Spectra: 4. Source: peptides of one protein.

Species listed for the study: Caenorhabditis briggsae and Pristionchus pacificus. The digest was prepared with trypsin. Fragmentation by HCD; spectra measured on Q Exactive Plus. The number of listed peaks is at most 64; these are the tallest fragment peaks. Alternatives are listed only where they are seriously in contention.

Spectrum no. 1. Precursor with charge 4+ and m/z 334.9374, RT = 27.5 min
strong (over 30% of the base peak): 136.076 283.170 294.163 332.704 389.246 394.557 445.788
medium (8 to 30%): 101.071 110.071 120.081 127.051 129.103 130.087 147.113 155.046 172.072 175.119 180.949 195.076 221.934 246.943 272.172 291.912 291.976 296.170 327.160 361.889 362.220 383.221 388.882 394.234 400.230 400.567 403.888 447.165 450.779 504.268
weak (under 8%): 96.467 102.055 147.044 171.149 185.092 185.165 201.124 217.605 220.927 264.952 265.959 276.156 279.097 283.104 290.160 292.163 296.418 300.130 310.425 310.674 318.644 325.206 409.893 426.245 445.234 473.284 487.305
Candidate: GNQM(ox)ILVHRPR
Match probability: 99%
Peak labels:
101.071 immonium Q
110.071 immonium H
155.046 b(2)-NH3
172.072 b(2)
175.119 y(1)
272.172 y(2)
283.104 b(3)-NH3
283.170 y(4)^2
300.130 b(3)
332.704 y(5)^2
389.246 y(6)^2
445.788 y(7)^2
447.165 b(4)

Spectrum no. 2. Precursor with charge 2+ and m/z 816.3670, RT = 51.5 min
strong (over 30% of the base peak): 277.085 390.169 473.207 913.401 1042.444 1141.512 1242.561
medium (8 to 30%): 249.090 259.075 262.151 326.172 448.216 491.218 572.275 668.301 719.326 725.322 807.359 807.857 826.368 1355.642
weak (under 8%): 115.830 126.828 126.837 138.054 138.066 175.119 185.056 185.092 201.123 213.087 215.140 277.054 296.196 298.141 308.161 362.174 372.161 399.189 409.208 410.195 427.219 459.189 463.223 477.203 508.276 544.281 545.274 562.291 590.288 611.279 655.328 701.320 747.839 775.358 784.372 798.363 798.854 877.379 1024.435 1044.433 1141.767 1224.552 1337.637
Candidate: M(ox)ELTVESTGGYGESR
Match probability: 99%
Peak labels:
175.119 y(1)
201.123 internal TV
213.087 b(2)-CH4SO
215.140 internal LT
249.090 a(2)
259.075 b(2)-H2O
262.151 y(2)
277.085 b(2)
326.172 b(3)-CH4SO
362.174 a(3)
372.161 b(3)-H2O
390.169 b(3)
427.219 b(4)-CH4SO
448.216 y(4)
463.223 a(4)
473.207 b(4)-H2O
491.218 b(4)
562.291 a(5)
572.275 b(5)-H2O
590.288 b(5)
611.279 y(5)
655.328 b(6)-CH4SO
668.301 y(6)
701.320 b(6)-H2O
719.326 b(6)
725.322 y(7)
807.359 precursor-H2O^2
807.857 precursor-NH3^2
826.368 y(8)
913.401 y(9)
1024.435 y(10)-H2O
1042.444 y(10)
1141.512 y(11)
1224.552 y(12)-H2O
1242.561 y(12)
1337.637 y(13)-H2O
1355.642 y(13)

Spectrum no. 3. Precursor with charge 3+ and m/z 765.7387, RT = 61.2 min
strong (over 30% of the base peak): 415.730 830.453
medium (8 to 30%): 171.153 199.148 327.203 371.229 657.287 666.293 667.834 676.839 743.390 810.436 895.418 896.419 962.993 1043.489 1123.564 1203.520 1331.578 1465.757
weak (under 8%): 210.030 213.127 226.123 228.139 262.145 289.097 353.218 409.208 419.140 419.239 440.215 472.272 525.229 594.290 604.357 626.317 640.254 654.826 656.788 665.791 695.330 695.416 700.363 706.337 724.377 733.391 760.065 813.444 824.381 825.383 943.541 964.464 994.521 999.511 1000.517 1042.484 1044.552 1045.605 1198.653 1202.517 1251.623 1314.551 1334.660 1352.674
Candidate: KIEPQVDPSEQTIPEGKPFR
Match probability: 99%
Peak labels:
353.218 b(3)-H2O
371.229 b(3)
415.730 y(7)^2
419.239 y(3)
440.215 internal PQVD
472.272 y(8)^2
604.357 y(5)
626.317 b(11)^2
667.834 b(12)-H2O^2
676.839 b(12)^2
695.416 b(6)
724.377 b(13)-H2O^2
743.390 y(13)^2
760.065 precursor-NH3^3
810.436 b(7)
830.453 y(7)
943.541 y(8)
962.993 y(17)^2
994.521 b(9)
1123.564 b(10)
1251.623 b(11)
1334.660 b(12)-H2O
1352.674 b(12)
1465.757 b(13)

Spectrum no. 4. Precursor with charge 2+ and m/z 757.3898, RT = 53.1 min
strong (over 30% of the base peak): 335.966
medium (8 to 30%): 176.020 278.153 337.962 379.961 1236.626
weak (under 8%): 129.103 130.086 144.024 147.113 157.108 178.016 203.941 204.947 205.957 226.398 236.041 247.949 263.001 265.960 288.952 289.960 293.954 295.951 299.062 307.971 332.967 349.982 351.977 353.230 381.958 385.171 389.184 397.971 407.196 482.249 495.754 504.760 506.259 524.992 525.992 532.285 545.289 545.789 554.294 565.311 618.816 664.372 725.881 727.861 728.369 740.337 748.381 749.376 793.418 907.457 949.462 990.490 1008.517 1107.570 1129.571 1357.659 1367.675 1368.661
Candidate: RPVPDVENTVEMK
Match probability: 99%
Peak labels:
129.103 y(1)-H2O
130.086 y(1)-NH3
147.113 y(1)
278.153 y(2)
353.230 b(3)
389.184 y(3)-H2O
407.196 y(3)
495.754 b(9)-H2O^2
504.760 b(9)^2
506.259 y(4)
545.289 b(10)-H2O^2
545.789 b(10)-NH3^2
554.294 b(10)^2
565.311 b(5)
618.816 b(11)^2
664.372 b(6)
748.381 precursor-H2O^2
793.418 b(7)
907.457 b(8)
949.462 y(8)
990.490 b(9)-H2O
1008.517 b(9)
1107.570 b(10)
1236.626 b(11)
1357.659 y(12)
1367.675 b(12)

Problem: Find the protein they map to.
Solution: Basement membrane-specific heparan sulfate proteoglycan core protein (WBGene00099475, A0A8R1YA67, Pristionchus pacificus).